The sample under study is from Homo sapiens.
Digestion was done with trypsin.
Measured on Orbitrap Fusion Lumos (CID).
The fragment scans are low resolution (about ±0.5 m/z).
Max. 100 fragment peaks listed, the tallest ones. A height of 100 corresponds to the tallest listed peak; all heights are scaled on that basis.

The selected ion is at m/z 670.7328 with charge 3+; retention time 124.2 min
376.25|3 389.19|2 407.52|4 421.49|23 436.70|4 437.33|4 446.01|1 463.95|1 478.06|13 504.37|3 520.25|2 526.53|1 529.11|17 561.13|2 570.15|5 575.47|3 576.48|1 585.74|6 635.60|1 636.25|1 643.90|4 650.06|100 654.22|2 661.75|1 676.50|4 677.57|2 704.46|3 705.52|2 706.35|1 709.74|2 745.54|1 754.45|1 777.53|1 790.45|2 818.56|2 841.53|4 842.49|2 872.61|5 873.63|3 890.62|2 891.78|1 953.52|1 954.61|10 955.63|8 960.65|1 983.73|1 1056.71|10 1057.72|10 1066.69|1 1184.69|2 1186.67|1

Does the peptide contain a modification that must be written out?
Yes, the peptide bears a TMT 6/10/11-plex tag on the N-terminus, oxidation on M1 and a TMT 6/10/11-plex tag on K14.

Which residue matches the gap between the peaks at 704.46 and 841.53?
The gap amounts to 137.07; the matching residue is histidine (H) at residue mass 137.06.

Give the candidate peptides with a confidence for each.
[TMT6plex]-M[Oxidation]ITIHLPSPVTAQK[TMT6plex] 99%

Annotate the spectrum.
376.25 y1 | 421.49 b5 2+ | 478.06 b6 2+ | 504.37 y2 | 529.11 y8 2+ | 570.15 b8 2+ | 575.47 y3 | 576.48 y3 M+1 | 654.22 y10 2+ | 676.50 y4 | 704.46 b4 | 841.53 b5 | 842.49 b5 M+1 | 872.61 y6 | 873.63 y6 M+1 | 954.61 b6 | 1056.71 y8

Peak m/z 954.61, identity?
m/z 954.61, ion b6, the first 6 residues (MITIHL), charge 1+.

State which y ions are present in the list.
y1, y2, y3, y4, y6, y8 and y10.